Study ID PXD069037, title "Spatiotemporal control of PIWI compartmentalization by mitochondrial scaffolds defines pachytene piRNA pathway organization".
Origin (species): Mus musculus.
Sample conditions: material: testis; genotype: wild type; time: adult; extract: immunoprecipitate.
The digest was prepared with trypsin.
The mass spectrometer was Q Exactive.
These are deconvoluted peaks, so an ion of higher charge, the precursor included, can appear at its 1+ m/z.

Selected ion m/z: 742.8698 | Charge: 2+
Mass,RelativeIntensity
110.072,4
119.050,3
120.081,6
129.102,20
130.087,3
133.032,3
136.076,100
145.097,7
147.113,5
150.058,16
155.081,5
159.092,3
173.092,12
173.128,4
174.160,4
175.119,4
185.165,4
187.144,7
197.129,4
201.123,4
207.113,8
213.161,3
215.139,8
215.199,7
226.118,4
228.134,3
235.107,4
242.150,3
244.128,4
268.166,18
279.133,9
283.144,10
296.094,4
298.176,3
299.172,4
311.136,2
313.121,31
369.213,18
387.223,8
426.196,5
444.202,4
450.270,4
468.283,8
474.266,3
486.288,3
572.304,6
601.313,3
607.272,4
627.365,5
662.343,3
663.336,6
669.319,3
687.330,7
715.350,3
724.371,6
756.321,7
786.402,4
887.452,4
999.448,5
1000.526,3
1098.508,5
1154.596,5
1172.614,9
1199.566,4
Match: ATLTVDKPSSTAYM
Est. probability: 0.99
Modifications: none | Monoisotopic mass: 1483.7228 Da | Mass error: +1.5 ppm | Explained intensity: 65% | Bonds covered: 9 of 13 | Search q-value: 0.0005 | Residues whose order the peaks leave open: A1-T2, P8-S10, T11-A12
Peak identities:
136.076 → imm(Y)
145.097 → a2
150.058 → y1
155.081 → b2-H2O
173.092 → b2
173.128 → int(TV-CO)
187.144 → int(TL-CO)
197.129 → int(TL-H2O)
201.123 → int(TV)
207.113 → int(AY-CO)
215.139 → int(TL)
235.107 → int(AY)
244.128 → int(DK)
268.166 → b3-H2O
313.121 → y2
369.213 → b4-H2O
387.223 → b4
468.283 → b5-H2O
486.288 → b5
601.313 → b6
607.272 → int(PSSTAY)
756.321 → y7
999.448 → y9
1000.526 → b10
1098.508 → y10
1154.596 → b12-H2O
1172.614 → b12
1199.566 → y11